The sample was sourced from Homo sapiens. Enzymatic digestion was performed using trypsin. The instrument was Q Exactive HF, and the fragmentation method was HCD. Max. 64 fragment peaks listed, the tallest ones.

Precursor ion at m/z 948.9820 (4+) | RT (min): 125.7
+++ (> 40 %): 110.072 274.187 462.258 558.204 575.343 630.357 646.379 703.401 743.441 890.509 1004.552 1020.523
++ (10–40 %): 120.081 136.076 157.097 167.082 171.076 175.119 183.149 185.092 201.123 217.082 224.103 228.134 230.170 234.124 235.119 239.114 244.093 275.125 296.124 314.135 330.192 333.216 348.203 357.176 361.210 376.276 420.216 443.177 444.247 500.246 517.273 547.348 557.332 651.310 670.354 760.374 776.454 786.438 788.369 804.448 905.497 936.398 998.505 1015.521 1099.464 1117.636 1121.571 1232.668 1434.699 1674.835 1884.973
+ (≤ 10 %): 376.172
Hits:
1. (tmt)-MTIAGTTDTPTDVTHHPIPSEEDINFILNEVR (prob. 99%)
Mods: a TMT 6/10/11-plex tag on the N-terminus | Formula: C162[13C]4H263N42[15N]O56S | Mass error: +2.9 ppm | Share of listed intensity explained: 86% | From protein: Glycerol-3-phosphate dehydrogenase, mitochondrial (GPD2, P43304) | Location: 349-380 | Species: Homo sapiens | Residues the ladder does not order: P10-D12, V13-H16, P17-I18, P19-E22, N29-E30
Matched peaks:
110.072  imm H
120.081  imm F
157.097  int(PS-CO)
167.082  int(PS-H2O)
175.119  y1
185.092  int(PS)
201.123  int(VT)
217.082  int(TD)
228.134  int(IN)
230.170  intact tag
235.119  int(HP)
239.114  int(TH)
244.093  int(NE)
274.187  y2
275.125  int(HH)
296.124  int(DTP-H2O)
314.135  int(DTP)
333.216  a1
348.203  int(HPI)
357.176  int(LNE)
361.210  b1
376.172  int(THH)
443.177  int(PSEE)
444.247  b2-H2O
462.258  b2
500.246  y4-NH3
517.273  y4
547.348  a3
557.332  b3-H2O
558.204  int(PSEED)
575.343  b3
630.357  y5
646.379  b4
651.310  int(PTDVTH)
703.401  b5
743.441  y6
776.454  a6
786.438  b6-H2O
804.448  b6
890.509  y7
905.497  b7
1004.552  y8
1020.523  b8
1117.636  y9
1121.571  b9
1232.668  y10
1434.699  b12
1674.835  y14
1884.973  y16